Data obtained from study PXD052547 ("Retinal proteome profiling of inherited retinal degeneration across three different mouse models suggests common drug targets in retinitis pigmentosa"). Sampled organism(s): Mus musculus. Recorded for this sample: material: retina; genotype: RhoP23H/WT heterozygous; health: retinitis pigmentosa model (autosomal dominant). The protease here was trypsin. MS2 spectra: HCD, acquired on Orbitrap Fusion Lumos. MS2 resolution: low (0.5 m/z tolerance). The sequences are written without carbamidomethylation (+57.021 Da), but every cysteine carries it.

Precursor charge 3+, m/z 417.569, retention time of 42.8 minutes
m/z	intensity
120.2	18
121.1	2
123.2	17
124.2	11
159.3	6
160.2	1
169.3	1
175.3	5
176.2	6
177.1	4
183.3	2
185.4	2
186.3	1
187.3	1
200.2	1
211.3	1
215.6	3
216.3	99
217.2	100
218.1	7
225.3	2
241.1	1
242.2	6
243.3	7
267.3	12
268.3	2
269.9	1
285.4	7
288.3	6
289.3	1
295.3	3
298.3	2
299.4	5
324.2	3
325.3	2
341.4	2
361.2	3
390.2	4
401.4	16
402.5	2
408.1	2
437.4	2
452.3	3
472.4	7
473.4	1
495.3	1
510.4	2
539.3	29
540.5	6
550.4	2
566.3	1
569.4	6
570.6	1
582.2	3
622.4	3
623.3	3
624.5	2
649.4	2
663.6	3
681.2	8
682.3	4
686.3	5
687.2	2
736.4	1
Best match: VSHIEDPALIR via the M+1 peak - 0.90
Modifications: none | Monoisotopic mass: 1248.6826 Da | Explained intensity: 16% | Measured neutral mass: 1249.685 Da (M+1 peak) | Residues the ladder does not order: V1-H3, I4-D6
Matched peaks:
* 159.3 = a2
* 175.3 = y1
* 285.4 = y5(2+)
* 288.3 = y2
* 324.2 = b3
* 341.4 = b6(2+)
* 401.4 = y3
* 402.5 = y3 iso1
* 472.4 = y4
* 473.4 = y4 iso1
* 569.4 = y5
* 570.6 = y5 iso1
* 681.2 = b6
* 682.3 = b6 iso1